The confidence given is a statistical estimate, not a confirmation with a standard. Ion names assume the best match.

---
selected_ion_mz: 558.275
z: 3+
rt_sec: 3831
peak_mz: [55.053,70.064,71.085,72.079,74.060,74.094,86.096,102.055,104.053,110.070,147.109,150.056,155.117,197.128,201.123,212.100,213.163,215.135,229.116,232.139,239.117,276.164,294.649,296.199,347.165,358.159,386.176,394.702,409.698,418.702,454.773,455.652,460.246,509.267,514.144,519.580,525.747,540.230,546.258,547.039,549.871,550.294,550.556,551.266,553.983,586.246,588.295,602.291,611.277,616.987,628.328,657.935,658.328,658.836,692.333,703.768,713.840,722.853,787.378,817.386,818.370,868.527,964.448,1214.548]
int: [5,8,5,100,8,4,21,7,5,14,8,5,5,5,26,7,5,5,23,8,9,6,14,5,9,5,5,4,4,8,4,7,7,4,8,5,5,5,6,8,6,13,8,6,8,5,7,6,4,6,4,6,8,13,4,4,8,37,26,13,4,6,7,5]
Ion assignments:
m/z 232.139: y2 +GR
m/z 347.165: y3 +D
m/z 460.246: y4 +L
m/z 817.386: y7 +PEM
m/z 964.448: y8 +F
m/z 551.266: y9 2+ +H
m/z 658.328: y11 2+ +LT
m/z 722.853: y12 2+ +E
m/z 787.378: y13 2+ +E
m/z 229.116: b2 +VE
m/z 358.159: b3 +E
m/z 713.840: y12-H2O 2+
m/z 201.123: a2
m/z 70.064: P immonium
m/z 72.079: V immonium
m/z 74.060: T immonium
m/z 86.096: L/I immonium
m/z 102.055: E immonium
m/z 104.053: M immonium
m/z 110.070: H immonium
m/z 658.836: y11 2+ isotope
Proposed peptide: VEELTHFPEMLDGR
Conf.: confident, 99%
Modified residues: none | Chemical formula: C73H113N19O24S | Bond coverage: 9 of 13 | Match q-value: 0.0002 | Neutral mass: 1671.803 Da | Residues the ladder does not order: L4-T5, P8-M10, G13-R14

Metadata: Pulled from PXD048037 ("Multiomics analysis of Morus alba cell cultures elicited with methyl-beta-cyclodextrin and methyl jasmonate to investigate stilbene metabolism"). The biological source of the sample is Morus alba. Sample conditions: material: suspension culture cells; extract: total protein, phenol extraction, tryptic digest; treatment: control (unelicited); time: 24 h. Digestion of the proteins employed trypsin. These are CID spectra acquired on 6550 iFunnel Q-TOF LC/MS.